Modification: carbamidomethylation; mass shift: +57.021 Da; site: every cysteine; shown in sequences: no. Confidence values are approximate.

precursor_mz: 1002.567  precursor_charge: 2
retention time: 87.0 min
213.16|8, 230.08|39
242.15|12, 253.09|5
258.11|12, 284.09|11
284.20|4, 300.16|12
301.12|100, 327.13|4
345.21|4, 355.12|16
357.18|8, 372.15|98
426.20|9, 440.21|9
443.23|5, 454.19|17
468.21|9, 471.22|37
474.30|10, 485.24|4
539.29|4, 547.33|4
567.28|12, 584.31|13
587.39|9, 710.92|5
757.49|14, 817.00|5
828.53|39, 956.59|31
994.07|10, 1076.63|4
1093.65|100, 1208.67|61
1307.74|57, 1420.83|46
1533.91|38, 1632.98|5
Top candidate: NDAAVLLVDHQAGLLSLVR, firm, 99%
Molecular formula: C88H150N26O27 | Measured neutral mass: 2003.119 Da | Stretches of unproven order: N1-D2, G13-L14, S16-R19
Fragment ions:
213.16	int(VL)
230.08	b2
242.15	int(AAV)
253.09	int(DH)
258.11	int(DAA)
284.09	b3-17
284.20	int(AVL)
301.12	b3
355.12	b4-17
357.18	int(DAAV)
372.15	b4
443.23	a5
454.19	b5-17
471.22	b5
474.30	y4
547.33	y10^2+
567.28	b6-17
584.31	b6
587.39	y5
710.92	y13^2+
757.49	y7
817.00	y15^2+
828.53	y8
956.59	y9
1076.63	y10-17
1093.65	y10
1208.67	y11
1307.74	y12
1420.83	y13
1533.91	y14
1632.98	y15

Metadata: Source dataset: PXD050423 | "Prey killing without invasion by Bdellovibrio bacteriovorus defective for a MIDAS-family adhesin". Proteomics of empty E. coli prey bdelloplasts left after predation by a Bdellovibrio bacteriovorus mutant lacking the MIDAS adhesin gene bd0875. The aim was to show that predator proteins secreted during failed invasion remain in the dead prey. A single enriched sample was analysed. Sample details: organism: Escherichia coli prey with Bdellovibrio bacteriovorus predator; strain: B. bacteriovorus HD100 Δbd0875 on E. coli S17-1; material: empty bdelloplasts enriched by Percoll gradient; genotype: predator deletion of bd0875 (MIDAS adhesin). The proteins were cleaved with trypsin. Instrument = Q Exactive; fragmentation = HCD.